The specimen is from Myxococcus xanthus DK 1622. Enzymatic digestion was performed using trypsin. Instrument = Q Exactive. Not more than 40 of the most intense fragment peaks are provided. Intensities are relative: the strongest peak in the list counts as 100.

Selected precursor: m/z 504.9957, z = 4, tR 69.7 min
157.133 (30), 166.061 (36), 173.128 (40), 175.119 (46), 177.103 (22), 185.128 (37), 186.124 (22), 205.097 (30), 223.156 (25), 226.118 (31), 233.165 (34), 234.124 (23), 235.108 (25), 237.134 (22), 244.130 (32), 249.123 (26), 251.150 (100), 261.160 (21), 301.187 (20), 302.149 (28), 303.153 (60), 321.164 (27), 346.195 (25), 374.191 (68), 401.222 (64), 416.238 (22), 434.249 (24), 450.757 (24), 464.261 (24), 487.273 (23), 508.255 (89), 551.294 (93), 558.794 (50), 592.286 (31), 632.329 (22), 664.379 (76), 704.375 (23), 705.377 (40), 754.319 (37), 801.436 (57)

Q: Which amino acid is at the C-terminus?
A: Arginine (R).

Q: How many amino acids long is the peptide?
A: Length: 18 residues.

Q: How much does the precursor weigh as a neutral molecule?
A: By the relation M = (m/z − 1.00728) × 4, M is 2015.954 Da.

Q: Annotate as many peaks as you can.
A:
175.12,y1 +R
464.26,y4 +AFA
551.29,y5 +S
664.38,y6 +L
801.44,y7 +H
401.22,y7^2
450.76,y8^2 +V
558.79,y10^2 +TD
632.33,y11^2 +F
251.15,b2 +IH
508.26,b5 +AGE
754.32,b7 +MD
223.16,a2
237.13,int VH
249.12,int FT

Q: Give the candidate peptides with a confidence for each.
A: IHAGEMDFTDVHLSAFAR
Est. probability: 0.99
Next best: -

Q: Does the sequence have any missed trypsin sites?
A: None present.

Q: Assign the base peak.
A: That's b2 at m/z 251.150, in other words the first 2 residues (IH), charge 1+.